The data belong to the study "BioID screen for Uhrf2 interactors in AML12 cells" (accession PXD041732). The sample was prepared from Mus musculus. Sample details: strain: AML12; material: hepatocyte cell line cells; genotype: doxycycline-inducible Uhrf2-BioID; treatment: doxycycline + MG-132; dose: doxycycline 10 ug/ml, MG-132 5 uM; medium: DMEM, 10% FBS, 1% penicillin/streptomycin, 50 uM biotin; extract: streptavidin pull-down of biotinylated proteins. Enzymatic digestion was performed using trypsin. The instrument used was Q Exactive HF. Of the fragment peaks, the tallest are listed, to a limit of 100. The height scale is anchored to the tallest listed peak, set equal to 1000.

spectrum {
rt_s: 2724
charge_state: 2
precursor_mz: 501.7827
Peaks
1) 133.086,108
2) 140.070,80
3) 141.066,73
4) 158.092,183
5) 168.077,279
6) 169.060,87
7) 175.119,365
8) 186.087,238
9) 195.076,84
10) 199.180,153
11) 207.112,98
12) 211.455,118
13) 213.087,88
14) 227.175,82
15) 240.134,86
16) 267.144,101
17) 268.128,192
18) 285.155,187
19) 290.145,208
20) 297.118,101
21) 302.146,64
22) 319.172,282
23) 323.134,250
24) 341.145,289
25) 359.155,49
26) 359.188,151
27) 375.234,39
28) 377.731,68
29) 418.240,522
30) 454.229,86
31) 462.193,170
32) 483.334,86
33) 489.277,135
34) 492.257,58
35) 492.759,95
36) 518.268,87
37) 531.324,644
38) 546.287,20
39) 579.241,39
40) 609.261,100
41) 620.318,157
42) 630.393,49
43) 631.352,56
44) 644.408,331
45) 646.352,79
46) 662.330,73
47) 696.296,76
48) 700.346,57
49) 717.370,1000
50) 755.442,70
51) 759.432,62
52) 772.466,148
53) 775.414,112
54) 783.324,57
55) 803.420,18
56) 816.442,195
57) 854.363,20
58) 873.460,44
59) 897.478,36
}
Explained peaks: 158.092 -> y1-NH3; 175.119 -> y1; 213.087 -> b2-H2O; 302.146 -> y3-NH3; 319.172 -> y3; 341.145 -> b3-H2O; 359.155 -> b3; 377.731 -> y7-H2O^2+; 418.240 -> y4; 454.229 -> b4-H2O; 531.324 -> y5; 644.408 -> y6; 755.442 -> y7-NH3; 772.466 -> y7
Assignment: ETQLLVSGR
How sure: 99%
Mods: none
Elemental formula: C42H75N13O15
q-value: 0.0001
Protein match: Proliferation marker protein Ki-67 (Mki67, E9PVX6)
Neutral mass: 1001.551 Da